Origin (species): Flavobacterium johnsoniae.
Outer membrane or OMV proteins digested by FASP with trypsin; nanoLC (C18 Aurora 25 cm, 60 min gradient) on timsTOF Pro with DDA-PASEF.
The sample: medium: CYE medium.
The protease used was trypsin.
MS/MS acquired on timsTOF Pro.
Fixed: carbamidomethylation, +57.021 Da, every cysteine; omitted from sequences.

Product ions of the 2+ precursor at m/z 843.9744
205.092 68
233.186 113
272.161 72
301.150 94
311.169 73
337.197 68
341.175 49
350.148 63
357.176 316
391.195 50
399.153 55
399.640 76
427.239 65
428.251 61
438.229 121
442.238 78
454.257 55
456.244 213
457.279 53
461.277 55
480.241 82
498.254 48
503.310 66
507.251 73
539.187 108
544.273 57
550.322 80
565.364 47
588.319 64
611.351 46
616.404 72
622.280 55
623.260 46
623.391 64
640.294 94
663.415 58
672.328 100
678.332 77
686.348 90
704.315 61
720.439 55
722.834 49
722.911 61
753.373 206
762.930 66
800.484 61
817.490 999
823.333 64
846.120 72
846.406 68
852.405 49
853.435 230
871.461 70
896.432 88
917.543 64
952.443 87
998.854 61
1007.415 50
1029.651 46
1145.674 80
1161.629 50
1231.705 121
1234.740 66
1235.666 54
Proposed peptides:
* ELNVSDLVPGVYIIR	99%
Modified residues: none
Formula: C77H127N19O23
Precursor mass error: -0.6 ppm
Backbone bonds with an ion: 7 of 14
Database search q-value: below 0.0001
Precursor neutral mass: 1685.934 Da
Annotated peaks:
- 301.150: int. NVS
- 357.176: b3
- 428.251: a4
- 438.229: b4-H2O
- 456.244: b4
- 640.294: b6-H2O
- 663.415: y5
- 720.439: y6
- 722.911: y13^2+
- 753.373: b7-H2O
- 817.490: y7
- 853.435: b8-NH3
- 1029.651: y9
- 1231.705: y11